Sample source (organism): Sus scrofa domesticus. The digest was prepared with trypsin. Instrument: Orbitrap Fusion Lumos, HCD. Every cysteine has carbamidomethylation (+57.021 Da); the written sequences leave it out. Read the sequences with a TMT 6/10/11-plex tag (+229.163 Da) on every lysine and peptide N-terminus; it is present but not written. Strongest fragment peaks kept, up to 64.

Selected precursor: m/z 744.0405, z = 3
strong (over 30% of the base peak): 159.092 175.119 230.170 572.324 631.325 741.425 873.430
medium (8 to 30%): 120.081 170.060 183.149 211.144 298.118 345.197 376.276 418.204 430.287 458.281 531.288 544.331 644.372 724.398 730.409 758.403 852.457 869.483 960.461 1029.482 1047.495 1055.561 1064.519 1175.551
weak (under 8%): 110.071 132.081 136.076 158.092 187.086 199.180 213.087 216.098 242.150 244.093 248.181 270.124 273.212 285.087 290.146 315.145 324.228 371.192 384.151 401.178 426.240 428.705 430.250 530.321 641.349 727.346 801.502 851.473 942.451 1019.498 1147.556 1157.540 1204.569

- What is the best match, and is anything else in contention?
  DINWDSSQWQPLIQDR
P(correct): 99%
Competing matches: none close

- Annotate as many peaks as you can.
  175.119 = y(1), 290.146 = y(2), 418.204 = y(3), 531.288 = y(4), 644.372 = y(5), 741.425 = y(6), 869.483 = y(7), 1055.561 = y(8), 345.197 = b(1), 458.281 = b(2), 572.324 = b(3), 758.403 = b(4), 873.430 = b(5), 960.461 = b(6), 1047.495 = b(7), 1175.551 = b(8), 158.092 = y(1)-NH3, 401.178 = y(3)-NH3, 724.398 = y(6)-NH3, 851.473 = y(7)-H2O, 852.457 = y(7)-NH3, 426.240 = y(7)-H2O^2, 942.451 = b(6)-H2O, 1029.482 = b(7)-H2O, 1157.540 = b(8)-H2O, 430.287 = a(2), 544.331 = a(3), 730.409 = a(4), 1019.498 = a(7), 1147.556 = a(8), 183.149 = internal PL-CO, 211.144 = internal PL, 216.098 = internal SQ, 242.150 = internal IQ, 244.093 = internal QD, 315.145 = internal QW, 324.228 = internal PLI, 159.092 = immonium W, 230.170 = tag ion

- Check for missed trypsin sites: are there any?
  There are none.